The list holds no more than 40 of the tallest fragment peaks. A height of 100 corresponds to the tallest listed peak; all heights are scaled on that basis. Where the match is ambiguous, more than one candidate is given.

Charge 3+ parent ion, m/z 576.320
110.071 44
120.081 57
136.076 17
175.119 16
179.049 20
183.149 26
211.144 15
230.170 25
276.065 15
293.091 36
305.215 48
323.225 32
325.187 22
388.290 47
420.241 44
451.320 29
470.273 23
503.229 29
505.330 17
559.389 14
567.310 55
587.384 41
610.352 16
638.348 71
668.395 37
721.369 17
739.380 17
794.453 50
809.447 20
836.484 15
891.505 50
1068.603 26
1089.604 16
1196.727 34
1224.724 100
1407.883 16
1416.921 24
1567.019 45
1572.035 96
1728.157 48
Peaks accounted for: 179.049 y1; 293.091 y2; 503.229 y4; 1089.604 y7; 420.241 b1; 567.310 b2; 638.348 b3; 1224.724 b6; 276.065 y2-NH3; 610.352 a3; 1196.727 a6; 325.187 int. PLN; 587.384 int. PGK[TMTpro]; 120.081 imm. F; 305.215 intact tag
Candidates:
* [TMTpro]-DFAPGK[TMTpro]PLNC[Carbamidomethyl]: secure, 99%
Modifications: a TMTpro tag on the N-terminus, a TMTpro tag on K6 and carbamidomethylation on C10 | Chemical formula: C65[13C]14H125N15[15N]4O21S | Intensity explained: 44% | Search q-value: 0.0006 | Organism: Rattus norvegicus | Observed mass: 1725.938 Da | Cleavage: one end was not made by the enzyme

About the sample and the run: The analysed material came from Rattus norvegicus. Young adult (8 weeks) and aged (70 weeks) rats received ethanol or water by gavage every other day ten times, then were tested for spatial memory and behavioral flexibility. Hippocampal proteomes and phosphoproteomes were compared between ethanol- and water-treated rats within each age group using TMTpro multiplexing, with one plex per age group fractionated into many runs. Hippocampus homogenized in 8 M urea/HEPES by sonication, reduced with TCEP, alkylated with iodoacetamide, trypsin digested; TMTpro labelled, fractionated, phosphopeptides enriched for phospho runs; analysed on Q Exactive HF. Sample details: material: hippocampus; time: young adult (8 weeks old at start); tmt mix: ethanol gavage and water gavage rats; fraction: 6. The proteins had been digested by trypsin. Analysis was carried out on Q Exactive HF.